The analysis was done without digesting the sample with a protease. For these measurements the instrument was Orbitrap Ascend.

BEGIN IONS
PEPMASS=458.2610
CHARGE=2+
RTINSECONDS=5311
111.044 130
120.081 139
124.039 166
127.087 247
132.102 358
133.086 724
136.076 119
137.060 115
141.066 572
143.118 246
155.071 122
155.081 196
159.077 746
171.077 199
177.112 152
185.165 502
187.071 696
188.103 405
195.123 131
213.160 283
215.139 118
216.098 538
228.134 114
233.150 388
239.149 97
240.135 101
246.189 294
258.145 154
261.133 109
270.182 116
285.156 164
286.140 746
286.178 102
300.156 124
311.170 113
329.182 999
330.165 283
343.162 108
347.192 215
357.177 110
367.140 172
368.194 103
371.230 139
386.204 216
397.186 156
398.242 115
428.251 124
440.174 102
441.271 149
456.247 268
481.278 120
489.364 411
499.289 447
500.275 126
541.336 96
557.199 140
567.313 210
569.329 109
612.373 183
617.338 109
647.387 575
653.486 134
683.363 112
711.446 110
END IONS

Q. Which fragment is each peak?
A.
| m/z | ion |
|---|---|
| 132.102 | y1 |
| 233.150 | y2 |
| 347.192 | y3 |
| 187.071 | b2 |
| 286.140 | b3 |
| 456.247 | b5 |
| 569.329 | b6 |
| 215.139 | y2-H2O |
| 329.182 | y3-H2O |
| 330.165 | y3-NH3 |
| 499.289 | y5-H2O |
| 500.275 | y5-NH3 |
| 612.373 | y6-H2O |
| 711.446 | y7-H2O |
| 159.077 | a2 |
| 258.145 | a3 |
| 428.251 | a5 |
| 541.336 | a6 |
| 270.182 | internal-VIG |
| 285.156 | internal-GIN |
| 386.204 | internal-GINT |
| 398.242 | internal-IGIN |

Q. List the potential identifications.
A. {"GEVIGINTL": "very high"}